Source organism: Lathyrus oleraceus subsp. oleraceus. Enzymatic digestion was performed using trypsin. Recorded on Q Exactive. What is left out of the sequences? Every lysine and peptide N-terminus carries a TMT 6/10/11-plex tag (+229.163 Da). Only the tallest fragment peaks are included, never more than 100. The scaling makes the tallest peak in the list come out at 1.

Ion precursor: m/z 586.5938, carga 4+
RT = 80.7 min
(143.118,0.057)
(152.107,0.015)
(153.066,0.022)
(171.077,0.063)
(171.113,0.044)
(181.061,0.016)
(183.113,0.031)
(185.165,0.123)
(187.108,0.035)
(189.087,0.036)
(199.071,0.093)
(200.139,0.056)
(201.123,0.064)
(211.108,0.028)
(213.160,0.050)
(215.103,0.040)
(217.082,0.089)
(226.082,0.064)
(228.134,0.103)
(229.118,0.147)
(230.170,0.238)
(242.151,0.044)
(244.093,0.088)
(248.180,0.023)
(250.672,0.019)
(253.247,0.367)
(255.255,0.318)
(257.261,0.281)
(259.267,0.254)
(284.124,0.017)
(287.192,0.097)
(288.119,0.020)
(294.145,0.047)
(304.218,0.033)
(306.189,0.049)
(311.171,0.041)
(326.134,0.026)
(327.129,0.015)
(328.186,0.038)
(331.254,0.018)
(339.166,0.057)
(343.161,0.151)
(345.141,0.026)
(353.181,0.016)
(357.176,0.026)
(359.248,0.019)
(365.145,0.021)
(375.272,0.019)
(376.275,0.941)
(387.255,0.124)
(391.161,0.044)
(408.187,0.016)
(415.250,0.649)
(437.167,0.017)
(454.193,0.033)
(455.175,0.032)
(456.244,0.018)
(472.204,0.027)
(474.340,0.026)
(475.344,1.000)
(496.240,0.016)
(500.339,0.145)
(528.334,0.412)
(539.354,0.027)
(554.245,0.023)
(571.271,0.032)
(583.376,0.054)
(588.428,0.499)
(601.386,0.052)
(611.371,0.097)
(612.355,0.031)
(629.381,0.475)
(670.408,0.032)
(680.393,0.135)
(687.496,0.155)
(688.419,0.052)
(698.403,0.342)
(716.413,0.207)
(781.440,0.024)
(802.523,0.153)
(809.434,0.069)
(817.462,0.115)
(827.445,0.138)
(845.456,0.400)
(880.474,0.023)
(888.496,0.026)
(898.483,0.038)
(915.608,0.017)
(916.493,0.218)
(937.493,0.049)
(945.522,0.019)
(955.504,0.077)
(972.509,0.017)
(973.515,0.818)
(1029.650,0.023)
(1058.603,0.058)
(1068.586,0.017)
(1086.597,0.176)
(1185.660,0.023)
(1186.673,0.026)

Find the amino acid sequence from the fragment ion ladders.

The precursor's neutral mass is 2342.346 Da, given m/z 586.5938 and charge 4+.

y series, C-terminal end first, starting from the mass of water plus a proton (19.018):
y1 376.275: +357.257 = K(+229.16)
y2 475.344: +99.069 = V
y3 588.428: +113.084 = L/I
y4 687.496: +99.068 = V
y5 802.523: +115.027 = D
y6 915.608: +113.085 = L/I
y7 1029.650: +114.042 = N
End of the y ladder to MH+: 1313.70 = a stretch that the mass alone does not identify

Here is the b series, read from the N-terminus and starting from a proton (1.007):
b1 287.192: +286.185 = G with the terminal +229.16
b2 415.250: +128.058 = Q
b3 528.334: +113.084 = L/I
b4 629.381: +101.047 = T
b5 716.413: +87.032 = S
b6 845.456: +129.043 = E
b7 916.493: +71.037 = A
b8 973.515: +57.022 = G
b9 1086.597: +113.082 = L/I
b10 1185.660: +99.063 = V

Between the cleavages of b 1185.660 and y 1029.650, by the precursor mass: 129.05 = E

With a calculated mass of 2342.346 Da, GQLTSEAGIVENLDVLVK is the matched peptide. Telling L from I takes more than these masses.

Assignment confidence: almost certain, 99%
Peak assignments: y1 = 376.275 | y2 = 475.344 | y3 = 588.428 | y4 = 687.496 | y5 = 802.523 | y6 = 915.608 | y7 = 1029.650 | b1 = 287.192 | b2 = 415.250 | b3 = 528.334 | b4 = 629.381 | b5 = 716.413 | b6 = 845.456 | b7 = 916.493 | b8 = 973.515 | b9 = 1086.597 | b10 = 1185.660 | y1-17 = 359.248 | b4-18 = 611.371 | b4-17 = 612.355 | b5-18 = 698.403 | b6-18 = 827.445 | b7-18 = 898.483 | b8-18 = 955.504 | b9-18 = 1068.586 | a2 = 387.255 | a3 = 500.339 | a4 = 601.386 | a5 = 688.419 | a6 = 817.462 | a7 = 888.496 | a8 = 945.522 | a9 = 1058.603 | GI-28 internal = 143.118 | TS-18 internal = 171.077 | GI internal = 171.113 | IV-28 internal = 185.165 | DV-28 internal = 187.108 | TS internal = 189.087 | SE-18 internal = 199.071 | NL-28 internal = 200.139 | VE-28 internal = 201.123 | VE-18 internal = 211.108 | IV internal = 213.160 | DV internal = 215.103 | SE internal = 217.082 | EN-18 internal = 226.082 | NL internal = 228.134 | VE internal = 229.118 | QL internal = 242.151 | EN internal = 244.093 | SEA internal = 288.119 | LDV internal = 328.186 | ENL-18 internal = 339.166 | VEN internal = 343.161 | SEAG internal = 345.141 | ENL internal = 357.176 | IVEN internal = 456.244 | ENLD internal = 472.204 | whole tag = 230.170 | b10 isotope = 1186.673